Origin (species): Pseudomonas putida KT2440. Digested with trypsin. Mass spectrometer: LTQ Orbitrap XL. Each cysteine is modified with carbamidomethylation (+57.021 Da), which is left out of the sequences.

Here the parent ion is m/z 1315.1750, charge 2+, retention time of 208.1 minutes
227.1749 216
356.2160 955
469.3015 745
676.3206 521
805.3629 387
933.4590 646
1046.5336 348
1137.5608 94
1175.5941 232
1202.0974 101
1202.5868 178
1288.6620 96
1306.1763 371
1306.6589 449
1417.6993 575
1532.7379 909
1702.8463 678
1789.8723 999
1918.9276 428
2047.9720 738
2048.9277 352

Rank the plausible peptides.
LIELLEESGIDELEIKEGEESVR [firm, 99%]

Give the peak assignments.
{"y6": 676.3206, "y7": 805.3629, "y8": 933.4590, "y9": 1046.5336, "y10": 1175.5941, "y11": 1288.6620, "y12": 1417.6993, "y13": 1532.7379, "y15": 1702.8463, "y16": 1789.8723, "y17": 1918.9276, "y18": 2047.9720, "y20(2+)": 1137.5608, "y21(2+)": 1202.0974, "b2": 227.1749, "b3": 356.2160, "b4": 469.3015, "prec-H2O(2+)": 1306.1763, "prec-NH3(2+)": 1306.6589}

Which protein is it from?
Biotin carboxyl carrier protein of acetyl-CoA carboxylase (accB, Q88QD5), residues 9 to 31.

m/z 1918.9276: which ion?
m/z 1918.9276 corresponds to y17, i.e. the last 17 residues (ESGIDELEIKEGEESVR), charge 1+.

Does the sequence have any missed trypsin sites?
1, on the C-terminal side of K16.

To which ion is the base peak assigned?
mz=1789.8723; ion=y16; description=the last 16 residues (SGIDELEIKEGEESVR), charge 1+